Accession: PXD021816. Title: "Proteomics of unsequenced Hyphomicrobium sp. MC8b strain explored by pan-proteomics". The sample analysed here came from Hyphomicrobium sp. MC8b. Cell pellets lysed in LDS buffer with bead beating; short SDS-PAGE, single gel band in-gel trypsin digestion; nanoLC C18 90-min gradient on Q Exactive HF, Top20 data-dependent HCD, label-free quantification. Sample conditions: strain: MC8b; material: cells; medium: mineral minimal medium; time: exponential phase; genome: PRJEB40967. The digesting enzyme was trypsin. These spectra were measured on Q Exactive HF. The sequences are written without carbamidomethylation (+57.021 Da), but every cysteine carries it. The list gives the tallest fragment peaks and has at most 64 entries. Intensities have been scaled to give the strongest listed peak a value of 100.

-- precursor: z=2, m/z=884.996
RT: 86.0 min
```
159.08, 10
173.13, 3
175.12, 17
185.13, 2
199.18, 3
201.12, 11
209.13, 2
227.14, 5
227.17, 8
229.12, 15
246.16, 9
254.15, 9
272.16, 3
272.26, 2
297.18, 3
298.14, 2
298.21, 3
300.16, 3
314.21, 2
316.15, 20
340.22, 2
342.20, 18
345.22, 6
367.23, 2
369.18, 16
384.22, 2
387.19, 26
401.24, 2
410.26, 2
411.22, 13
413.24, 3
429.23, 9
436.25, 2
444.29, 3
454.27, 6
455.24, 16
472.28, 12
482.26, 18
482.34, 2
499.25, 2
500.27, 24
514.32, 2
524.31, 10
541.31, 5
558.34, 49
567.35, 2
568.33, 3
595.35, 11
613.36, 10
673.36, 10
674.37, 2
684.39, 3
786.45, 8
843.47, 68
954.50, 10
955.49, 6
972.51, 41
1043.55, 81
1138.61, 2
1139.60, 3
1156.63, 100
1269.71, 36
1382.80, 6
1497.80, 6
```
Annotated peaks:
175.12,y1 +R
246.16,y2 +A
345.22,y3 +V
444.29,y4 +V
558.34,y5 +N
673.36,y6 +D
786.45,y7 +I
843.47,y8 +G
972.51,y9 +E
1043.55,y10 +A
1156.63,y11 +L
1269.71,y12 +L
1382.80,y13 +L
159.08,b2 +AS
272.16,b3 +I
387.19,b4 +D
500.27,b5 +L
613.36,b6 +L
541.31,y5-NH3
954.50,y9-H2O
955.49,y9-NH3
1138.61,y11-H2O
1139.60,y11-NH3
254.15,b3-H2O
369.18,b4-H2O
482.26,b5-H2O
595.35,b6-H2O
472.28,a5
173.13,internal-SI-CO
185.13,internal-LA
199.18,internal-LL-CO
201.12,internal-SI
227.17,internal-LL
229.12,internal-ID
298.14,internal-SID-H2O
298.21,internal-LLA
300.16,internal-EGI
316.15,internal-SID
342.20,internal-IDL
429.23,internal-SIDL
Matches: {"ASIDLLLAEGIDNVVAR": 0.99}
Modifications: none | Intensity explained: 88% | Bonds covered: 15 of 16 | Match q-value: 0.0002 | Measured neutral mass: 1767.977 Da